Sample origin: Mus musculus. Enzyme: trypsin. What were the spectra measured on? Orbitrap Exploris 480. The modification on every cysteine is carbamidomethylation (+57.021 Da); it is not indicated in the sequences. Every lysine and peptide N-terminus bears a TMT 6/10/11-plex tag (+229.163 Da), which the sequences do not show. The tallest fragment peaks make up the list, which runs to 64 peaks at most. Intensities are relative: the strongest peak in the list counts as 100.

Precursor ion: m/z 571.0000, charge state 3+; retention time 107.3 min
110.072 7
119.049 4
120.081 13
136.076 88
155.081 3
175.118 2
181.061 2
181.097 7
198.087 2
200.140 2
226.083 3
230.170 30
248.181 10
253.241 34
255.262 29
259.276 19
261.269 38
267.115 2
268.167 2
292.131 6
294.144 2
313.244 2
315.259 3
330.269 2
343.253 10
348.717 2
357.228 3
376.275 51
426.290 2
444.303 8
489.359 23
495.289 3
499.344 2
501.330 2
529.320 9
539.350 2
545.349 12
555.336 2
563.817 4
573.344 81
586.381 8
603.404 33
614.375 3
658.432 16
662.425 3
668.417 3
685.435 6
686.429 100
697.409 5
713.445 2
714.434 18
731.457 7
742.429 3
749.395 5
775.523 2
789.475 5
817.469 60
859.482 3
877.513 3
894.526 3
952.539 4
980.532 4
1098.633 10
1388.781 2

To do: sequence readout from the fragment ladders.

With m/z 571.0000 and charge 3+, the precursor has a neutral mass of 1709.978 Da.

The y-ion series, read from the C-terminus, with a start of 19.018 (water plus a proton):
y1 376.275: +357.257 = K(+229.16)
y2 489.359: +113.084 = L/I
y3 603.404: +114.045 = N
y4 731.457: +128.053 = Q
y5 894.526: +163.069 = Y
What remains between the final y ion and the whole peptide (MH+)? 816.46 = a gap that this step does not resolve

The b series goes from the N-terminus, and its starting value is a proton (1.007):
b1 343.253: +342.246 = L/I with the terminal +229.16
b2 444.303: +101.050 = T
b3 573.344: +129.041 = E
b4 686.429: +113.085 = L/I
b5 817.469: +131.040 = M
b6 980.532: +163.063 = Y

The matched sequence, LTELMYQNLK, has a theoretical mass of 1709.979 Da. Caveat: nothing in these steps tells L from I.

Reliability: 99%
Peak annotations:
686.43 b4
136.08 Imm-Y
573.34 b3
817.47 b5
376.28 y1
603.40 y3
230.17 whole tag
489.36 y2
714.43 y4-NH3
658.43 a4
545.35 a3
343.25 b1
444.30 b2
586.38 y3-NH3
731.46 y4
292.13 YQ internal
789.48 a5
952.54 a6
980.53 b6
894.53 y5
315.26 a1
668.42 b4-H2O
555.34 b3-H2O
426.29 b2-H2O